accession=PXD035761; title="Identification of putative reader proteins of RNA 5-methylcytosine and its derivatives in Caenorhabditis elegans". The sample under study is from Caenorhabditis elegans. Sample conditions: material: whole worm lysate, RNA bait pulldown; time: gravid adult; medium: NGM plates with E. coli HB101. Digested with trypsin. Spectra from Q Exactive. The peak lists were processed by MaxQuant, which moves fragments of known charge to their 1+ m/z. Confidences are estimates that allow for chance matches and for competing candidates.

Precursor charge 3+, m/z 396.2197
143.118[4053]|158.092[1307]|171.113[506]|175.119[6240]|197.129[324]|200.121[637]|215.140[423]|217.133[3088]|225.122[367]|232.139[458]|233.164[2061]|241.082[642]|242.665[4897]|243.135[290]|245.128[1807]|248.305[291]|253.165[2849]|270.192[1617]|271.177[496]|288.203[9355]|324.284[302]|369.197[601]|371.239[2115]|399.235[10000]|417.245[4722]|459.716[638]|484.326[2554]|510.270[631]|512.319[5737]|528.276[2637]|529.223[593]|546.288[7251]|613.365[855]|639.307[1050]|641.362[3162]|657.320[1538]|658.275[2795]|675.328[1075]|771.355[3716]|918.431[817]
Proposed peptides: {"LRELEEELR": 0.99}
Mods: none | Chemical formula: C50H87N15O18 | Monoisotopic mass: 1185.6354 Da | Precursor error: +1.6 ppm | Intensity explained: 69% | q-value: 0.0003 | Source protein: Trans-sialidase (unc-44, Q17489) | Location: 176-184 | Species: Caenorhabditis elegans | Order not shown by the fragments: L1-R2
Ions assigned:
- 158.092: y(1)-NH3
- 175.119: y(1)
- 200.121: b(3)++
- 215.140: int(EL-CO)
- 225.122: int(EL-H2O)
- 243.135: int(EL)
- 253.165: b(2)-NH3
- 270.192: b(2)
- 271.177: y(2)-NH3
- 288.203: y(2)
- 371.239: a(3)
- 399.235: b(3)
- 417.245: y(3)
- 484.326: a(4)
- 512.319: b(4)
- 528.276: y(4)-H2O
- 546.288: y(4)
- 613.365: a(5)
- 641.362: b(5)
- 657.320: y(5)-H2O
- 675.328: y(5)